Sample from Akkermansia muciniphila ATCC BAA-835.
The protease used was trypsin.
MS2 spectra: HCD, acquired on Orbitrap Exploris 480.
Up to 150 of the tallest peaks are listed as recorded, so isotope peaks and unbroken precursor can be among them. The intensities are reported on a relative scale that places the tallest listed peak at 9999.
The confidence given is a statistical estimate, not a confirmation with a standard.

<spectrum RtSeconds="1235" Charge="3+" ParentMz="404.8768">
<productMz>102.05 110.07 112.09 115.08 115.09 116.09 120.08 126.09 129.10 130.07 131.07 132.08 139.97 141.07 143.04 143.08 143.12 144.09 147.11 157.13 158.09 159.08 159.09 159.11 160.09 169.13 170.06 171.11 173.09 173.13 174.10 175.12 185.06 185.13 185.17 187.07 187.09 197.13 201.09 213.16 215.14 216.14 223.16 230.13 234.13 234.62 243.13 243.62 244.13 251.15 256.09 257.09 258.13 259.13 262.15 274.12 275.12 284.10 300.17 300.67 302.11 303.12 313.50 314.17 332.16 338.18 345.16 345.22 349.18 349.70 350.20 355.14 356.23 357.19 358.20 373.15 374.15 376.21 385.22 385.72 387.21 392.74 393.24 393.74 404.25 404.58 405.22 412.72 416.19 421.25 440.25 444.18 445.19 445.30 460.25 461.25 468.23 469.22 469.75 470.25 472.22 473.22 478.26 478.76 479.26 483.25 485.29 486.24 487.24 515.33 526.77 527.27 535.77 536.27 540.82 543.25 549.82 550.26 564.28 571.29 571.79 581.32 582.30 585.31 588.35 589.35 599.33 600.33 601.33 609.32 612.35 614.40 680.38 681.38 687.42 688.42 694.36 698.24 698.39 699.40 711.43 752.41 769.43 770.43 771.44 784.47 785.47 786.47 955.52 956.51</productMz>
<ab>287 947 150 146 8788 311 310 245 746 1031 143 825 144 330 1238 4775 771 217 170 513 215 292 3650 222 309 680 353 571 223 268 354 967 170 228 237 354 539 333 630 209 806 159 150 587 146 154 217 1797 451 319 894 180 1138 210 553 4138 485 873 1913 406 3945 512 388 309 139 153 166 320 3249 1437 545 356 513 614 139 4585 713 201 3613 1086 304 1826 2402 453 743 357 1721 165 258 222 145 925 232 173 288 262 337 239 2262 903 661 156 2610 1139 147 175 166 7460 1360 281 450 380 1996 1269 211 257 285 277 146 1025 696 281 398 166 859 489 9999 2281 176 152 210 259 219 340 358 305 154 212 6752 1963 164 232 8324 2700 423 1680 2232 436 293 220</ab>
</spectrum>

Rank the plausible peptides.
AADWAVLHSSR [0.99]

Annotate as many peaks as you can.
110.07 imm(H), 112.09 imm(R-NH3), 115.09 a2, 116.09 a2 isotope, 143.08 b2, 143.12 internal AV-CO, 144.09 b2 isotope, 158.09 y1-NH3, 159.08 internal AD-CO, 159.09 imm(W), 160.09 imm(W) isotope, 171.11 internal AV, 175.12 y1, 185.17 internal VL-CO, 187.07 internal AD, 213.16 internal VL, 223.16 internal LH-CO, 234.62 y4-H2O²⁺, 243.62 y4²⁺, 244.13 y4²⁺ isotope, 251.15 internal LH, 262.15 y2, 274.12 internal DW-CO, 275.12 internal DW-CO isotope, 300.17 y5²⁺, 300.67 y5²⁺ isotope, 302.11 internal DW, 303.12 internal DW isotope, 332.16 y3-NH3, 338.18 internal LHS, 349.18 y3, 349.70 y6²⁺, 357.19 internal WAV, 358.20 internal WAV isotope, 373.15 internal ADW, 374.15 internal ADW isotope, 376.21 y7-H2O²⁺, 385.22 y7²⁺, 385.72 y7²⁺ isotope, 416.19 a4, 421.25 internal AVLH, 444.18 b4, 445.19 b4 isotope, 468.23 y4-H2O, 469.22 y4-NH3, 469.75 y8-NH3²⁺, 470.25 y8-NH3²⁺ isotope, 472.22 internal DWAV, 473.22 internal DWAV isotope, 478.26 y8²⁺, 478.76 y8²⁺ isotope, 479.26 y8²⁺ 2nd isotope, 486.24 y4, 487.24 y4 isotope, 526.77 y9-H2O²⁺, 527.27 y9-H2O²⁺ isotope, 535.77 y9²⁺, 536.27 y9²⁺ isotope, 571.29 y10²⁺, 571.79 y10²⁺ isotope, 581.32 y5-H2O, 582.30 y5-NH3, 599.33 y5, 600.33 y5 isotope, 601.33 y5 2nd isotope, 680.38 y6-H2O, 698.39 y6, 699.40 y6 isotope, 752.41 y7-NH3, 769.43 y7, 770.43 y7 isotope, 771.44 y7 2nd isotope, 955.52 y8, 956.51 y8 isotope
Likely interfering peptide: LEAIPVKDGLR (3+), giving 243.13 b2, 314.17 b3, 345.22 y3, 460.25 y4, 588.35 y5, 687.42 y6, 784.47 y7